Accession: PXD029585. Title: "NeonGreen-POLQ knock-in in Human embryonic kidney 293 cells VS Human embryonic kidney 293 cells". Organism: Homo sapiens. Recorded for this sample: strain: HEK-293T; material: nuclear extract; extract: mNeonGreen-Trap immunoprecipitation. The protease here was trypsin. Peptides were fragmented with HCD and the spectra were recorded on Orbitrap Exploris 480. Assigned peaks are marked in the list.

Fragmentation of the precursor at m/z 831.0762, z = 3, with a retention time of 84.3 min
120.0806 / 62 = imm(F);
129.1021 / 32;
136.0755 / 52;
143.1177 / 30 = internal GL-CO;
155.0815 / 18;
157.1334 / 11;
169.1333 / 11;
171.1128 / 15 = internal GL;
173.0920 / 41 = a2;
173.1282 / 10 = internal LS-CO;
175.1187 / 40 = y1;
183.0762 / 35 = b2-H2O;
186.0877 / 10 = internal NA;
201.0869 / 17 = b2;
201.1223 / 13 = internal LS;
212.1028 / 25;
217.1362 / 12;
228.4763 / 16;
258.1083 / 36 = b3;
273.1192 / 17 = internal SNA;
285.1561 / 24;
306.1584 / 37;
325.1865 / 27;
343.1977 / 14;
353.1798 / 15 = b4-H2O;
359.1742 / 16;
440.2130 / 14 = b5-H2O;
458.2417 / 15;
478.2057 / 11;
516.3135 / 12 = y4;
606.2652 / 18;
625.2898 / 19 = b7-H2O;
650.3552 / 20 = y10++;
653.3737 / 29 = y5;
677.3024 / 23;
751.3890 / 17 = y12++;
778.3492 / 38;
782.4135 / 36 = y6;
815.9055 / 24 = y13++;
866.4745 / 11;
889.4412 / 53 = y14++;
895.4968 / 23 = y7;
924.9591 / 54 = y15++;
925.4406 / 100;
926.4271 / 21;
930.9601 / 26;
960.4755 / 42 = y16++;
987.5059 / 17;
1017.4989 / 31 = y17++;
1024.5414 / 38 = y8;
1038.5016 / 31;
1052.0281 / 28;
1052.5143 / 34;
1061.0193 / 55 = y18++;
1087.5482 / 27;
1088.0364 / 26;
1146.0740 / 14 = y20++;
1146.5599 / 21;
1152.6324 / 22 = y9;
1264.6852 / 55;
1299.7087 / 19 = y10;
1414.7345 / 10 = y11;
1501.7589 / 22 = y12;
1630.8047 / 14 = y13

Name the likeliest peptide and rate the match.
EAGLSNAAFESDFKEIEHLVER, probability 99%
Probably co-isolated: LMNVIEKERVPYTDDGLEAIIFTAQGDMR [z=4] - y2 306.16, b3 359.17, b4 458.24, y4 478.21, y5 606.27, y6 677.30, y7 778.35, y9 1038.50